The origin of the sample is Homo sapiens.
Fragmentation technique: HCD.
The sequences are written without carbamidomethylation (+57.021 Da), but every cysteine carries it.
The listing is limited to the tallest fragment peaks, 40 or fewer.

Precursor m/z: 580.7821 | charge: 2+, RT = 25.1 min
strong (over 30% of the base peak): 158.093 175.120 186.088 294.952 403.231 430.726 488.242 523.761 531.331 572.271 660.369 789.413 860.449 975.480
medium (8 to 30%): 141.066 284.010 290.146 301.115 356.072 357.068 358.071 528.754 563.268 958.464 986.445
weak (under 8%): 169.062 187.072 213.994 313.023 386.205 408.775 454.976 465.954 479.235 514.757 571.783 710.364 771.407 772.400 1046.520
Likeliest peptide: NADAEEKLDR (0.99)
Explained intensity: 80% | Species: Homo sapiens
Fragment assignments: 975.480 (y8); 186.088 (b2); 158.093 (a2); 860.449 (y7); 572.271 (p-NH3^2+); 523.761 (y9^2+); 789.413 (y6); 175.120 (y1); 488.242 (y8^2+); 660.369 (y5); 403.231 (y3); 430.726 (y7^2+); 531.331 (y4); 301.115 (b3); 290.146 (y2); 986.445 (b9); 571.783 (p-H2O^2+); 771.407 (y6-H2O); 1046.520 (y9); 479.235 (y8-H2O^2+); 169.062 (b2-NH3); 386.205 (y3-NH3); 514.757 (y9-H2O^2+); 187.072 (AD internal)